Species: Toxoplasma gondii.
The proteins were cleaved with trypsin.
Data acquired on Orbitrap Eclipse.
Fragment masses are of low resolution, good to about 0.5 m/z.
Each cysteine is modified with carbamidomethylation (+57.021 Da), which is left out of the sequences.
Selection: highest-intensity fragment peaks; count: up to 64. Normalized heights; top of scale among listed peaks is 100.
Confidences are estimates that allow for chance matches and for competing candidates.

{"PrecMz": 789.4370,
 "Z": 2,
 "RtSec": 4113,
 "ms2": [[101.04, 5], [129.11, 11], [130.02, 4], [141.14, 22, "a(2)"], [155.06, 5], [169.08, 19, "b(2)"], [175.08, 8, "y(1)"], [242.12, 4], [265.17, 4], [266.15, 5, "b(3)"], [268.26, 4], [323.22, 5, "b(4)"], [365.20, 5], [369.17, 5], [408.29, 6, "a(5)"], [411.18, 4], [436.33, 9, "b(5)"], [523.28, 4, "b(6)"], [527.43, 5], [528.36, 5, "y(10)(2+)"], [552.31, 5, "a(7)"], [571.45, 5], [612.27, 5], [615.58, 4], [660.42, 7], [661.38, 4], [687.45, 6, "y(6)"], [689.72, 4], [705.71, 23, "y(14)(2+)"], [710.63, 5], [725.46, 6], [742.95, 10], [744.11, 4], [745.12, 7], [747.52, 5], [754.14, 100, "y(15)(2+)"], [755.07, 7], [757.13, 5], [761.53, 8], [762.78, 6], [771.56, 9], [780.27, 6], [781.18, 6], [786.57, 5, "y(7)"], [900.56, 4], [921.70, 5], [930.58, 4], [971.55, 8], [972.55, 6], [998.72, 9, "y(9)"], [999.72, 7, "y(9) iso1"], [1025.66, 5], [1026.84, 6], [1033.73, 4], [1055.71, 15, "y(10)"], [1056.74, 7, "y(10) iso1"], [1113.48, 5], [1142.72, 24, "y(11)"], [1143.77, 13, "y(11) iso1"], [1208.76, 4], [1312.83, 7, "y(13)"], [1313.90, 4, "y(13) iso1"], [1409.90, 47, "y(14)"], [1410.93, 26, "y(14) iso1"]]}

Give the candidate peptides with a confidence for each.
APPGLSGPDVNTALLR
Estimated confidence: very strong
Other candidates: none found